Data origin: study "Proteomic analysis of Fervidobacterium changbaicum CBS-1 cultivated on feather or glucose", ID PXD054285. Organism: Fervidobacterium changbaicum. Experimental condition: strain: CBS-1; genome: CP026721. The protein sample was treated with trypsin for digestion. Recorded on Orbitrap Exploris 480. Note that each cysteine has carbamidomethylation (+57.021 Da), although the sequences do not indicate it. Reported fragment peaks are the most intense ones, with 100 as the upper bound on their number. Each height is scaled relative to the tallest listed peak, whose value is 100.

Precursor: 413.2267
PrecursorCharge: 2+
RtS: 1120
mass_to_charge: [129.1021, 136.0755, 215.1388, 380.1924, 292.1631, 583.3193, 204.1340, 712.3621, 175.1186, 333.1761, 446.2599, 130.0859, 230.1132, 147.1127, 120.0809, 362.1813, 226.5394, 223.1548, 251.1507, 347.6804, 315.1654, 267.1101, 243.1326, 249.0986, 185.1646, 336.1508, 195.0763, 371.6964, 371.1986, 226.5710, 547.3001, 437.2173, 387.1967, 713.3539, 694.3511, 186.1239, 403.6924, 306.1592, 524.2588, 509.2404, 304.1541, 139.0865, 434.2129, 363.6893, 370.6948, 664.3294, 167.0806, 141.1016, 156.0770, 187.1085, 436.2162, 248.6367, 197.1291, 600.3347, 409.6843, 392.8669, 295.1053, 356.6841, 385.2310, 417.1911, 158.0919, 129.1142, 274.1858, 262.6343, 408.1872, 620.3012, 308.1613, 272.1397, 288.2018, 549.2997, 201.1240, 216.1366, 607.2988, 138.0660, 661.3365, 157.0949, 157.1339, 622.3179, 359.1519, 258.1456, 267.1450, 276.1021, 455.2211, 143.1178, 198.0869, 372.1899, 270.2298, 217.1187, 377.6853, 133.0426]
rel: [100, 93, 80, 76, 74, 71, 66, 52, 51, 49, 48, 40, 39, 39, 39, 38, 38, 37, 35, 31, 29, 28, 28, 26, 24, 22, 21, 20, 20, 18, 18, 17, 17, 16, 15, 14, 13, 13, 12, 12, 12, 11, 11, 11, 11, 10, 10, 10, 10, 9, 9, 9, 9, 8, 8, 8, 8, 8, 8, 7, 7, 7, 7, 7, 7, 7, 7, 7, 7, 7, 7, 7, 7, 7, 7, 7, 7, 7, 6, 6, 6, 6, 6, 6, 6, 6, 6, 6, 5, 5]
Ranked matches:
1. IEHIEGK, 99%
Formula: C36H60N10O12; Calculated monoisotopic mass: 824.4392 Da; Precursor error: -0.4 ppm; Matched intensity: 54%; Bonds covered: 6 of 6; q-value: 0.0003; Cleavage: one end was not made by the enzyme
Fragment assignments: 129.1021 = y1-H2O; 130.0859 = y1-NH3; 147.1127 = y1; 186.1239 = y2-H2O; 187.1085 = y2-NH3; 204.1340 = y2; 215.1388 = a2; 223.1548 = int HI-CO; 243.1326 = b2; 249.0986 = int EH-H2O; 251.1507 = int HI; 267.1101 = int EH; 292.1631 = y5++; 315.1654 = y3-H2O; 333.1761 = y3; 347.6804 = y6-H2O++; 356.6841 = y6++; 362.1813 = b3-H2O; 380.1924 = b3; 446.2599 = y4; 583.3193 = y5; 622.3179 = b5; 694.3511 = y6-H2O; 712.3621 = y6